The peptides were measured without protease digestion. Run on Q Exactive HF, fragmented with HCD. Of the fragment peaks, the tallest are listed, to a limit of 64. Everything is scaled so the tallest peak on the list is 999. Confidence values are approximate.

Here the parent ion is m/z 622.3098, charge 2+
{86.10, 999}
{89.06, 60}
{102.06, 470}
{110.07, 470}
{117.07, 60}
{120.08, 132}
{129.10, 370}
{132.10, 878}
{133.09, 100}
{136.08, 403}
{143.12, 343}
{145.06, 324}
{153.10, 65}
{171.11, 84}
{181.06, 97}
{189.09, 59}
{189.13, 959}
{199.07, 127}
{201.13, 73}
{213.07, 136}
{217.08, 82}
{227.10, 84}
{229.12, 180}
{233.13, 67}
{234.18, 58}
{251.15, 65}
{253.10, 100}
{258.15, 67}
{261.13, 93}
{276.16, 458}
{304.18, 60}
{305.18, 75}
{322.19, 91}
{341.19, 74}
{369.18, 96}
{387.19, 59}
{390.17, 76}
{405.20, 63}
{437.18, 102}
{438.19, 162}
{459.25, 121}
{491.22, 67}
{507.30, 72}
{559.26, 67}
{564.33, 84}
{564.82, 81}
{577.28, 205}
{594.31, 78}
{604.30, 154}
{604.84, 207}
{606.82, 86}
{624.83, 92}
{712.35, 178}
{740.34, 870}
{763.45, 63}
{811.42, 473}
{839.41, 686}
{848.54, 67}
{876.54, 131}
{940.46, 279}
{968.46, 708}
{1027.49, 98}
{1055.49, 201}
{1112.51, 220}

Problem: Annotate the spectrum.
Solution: 132.10: y1, 189.13: y2, 276.16: y3, 405.20: y4, 577.28: b5, 740.34: b6, 839.41: b7, 968.46: b8, 1055.49: b9, 1112.51: b10, 171.11: y2-H2O, 258.15: y3-H2O, 387.19: y4-H2O, 712.35: a6, 811.42: a7, 940.46: a8, 1027.49: a9, 117.07: int. SG-CO, 145.06: int. SG, 189.09: int. ES-CO, 199.07: int. ES-H2O, 201.13: int. VE-CO, 217.08: int. ES, 229.12: int. VE, 86.10: L/I immonium, 102.06: E immonium, 120.08: F immonium, 136.08: Y immonium

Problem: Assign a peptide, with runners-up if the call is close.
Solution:
1. REFSGYVESGL (99%)